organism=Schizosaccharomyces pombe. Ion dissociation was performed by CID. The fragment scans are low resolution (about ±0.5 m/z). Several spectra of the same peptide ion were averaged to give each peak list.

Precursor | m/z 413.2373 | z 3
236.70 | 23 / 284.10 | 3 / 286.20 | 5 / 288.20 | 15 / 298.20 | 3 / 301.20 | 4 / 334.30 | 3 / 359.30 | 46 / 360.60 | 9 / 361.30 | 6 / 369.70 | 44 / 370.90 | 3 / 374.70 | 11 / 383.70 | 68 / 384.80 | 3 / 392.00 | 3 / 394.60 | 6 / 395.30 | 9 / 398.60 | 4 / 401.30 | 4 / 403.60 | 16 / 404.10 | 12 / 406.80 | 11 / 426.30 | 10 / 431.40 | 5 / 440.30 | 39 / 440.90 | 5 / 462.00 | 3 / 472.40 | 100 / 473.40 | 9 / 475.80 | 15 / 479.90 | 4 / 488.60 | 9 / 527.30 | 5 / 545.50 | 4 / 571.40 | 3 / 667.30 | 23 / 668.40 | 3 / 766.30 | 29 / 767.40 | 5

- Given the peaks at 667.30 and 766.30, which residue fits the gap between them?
  The spacing of 99.00 matches valine (V), whose residue mass is 99.07.

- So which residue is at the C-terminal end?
  Arginine, written R.

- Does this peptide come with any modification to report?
  Yes, it carries oxidation on M1.

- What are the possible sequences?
  1) M[Oxidation]KLDYVLALR (prob. 0.99)

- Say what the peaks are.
  y4(2+) 236.70 | y5(2+) 286.20 | y2 288.20 | b5(2+) 334.30 | y3 359.30 | a3 361.30 | b6-H2O(2+) 374.70 | b6(2+) 383.70 | b7(2+) 440.30 | y4 472.40 | y4 M+1 473.40 | b8(2+) 475.80 | y5 571.40 | b5 667.30 | b5 M+1 668.40 | b6 766.30 | b6 M+1 767.40

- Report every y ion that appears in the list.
  y2, y3, y4 and y5.

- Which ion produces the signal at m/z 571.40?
  Identity of m/z 571.40: y5 - the last 5 residues (VLALR), charge 1+.

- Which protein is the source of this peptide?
  Small ribosomal subunit protein uS4A (rps901, Q09757), residues 91 to 100; it is shared, with other genes numbering 1.

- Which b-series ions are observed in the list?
  b5, b6, b7 and b8.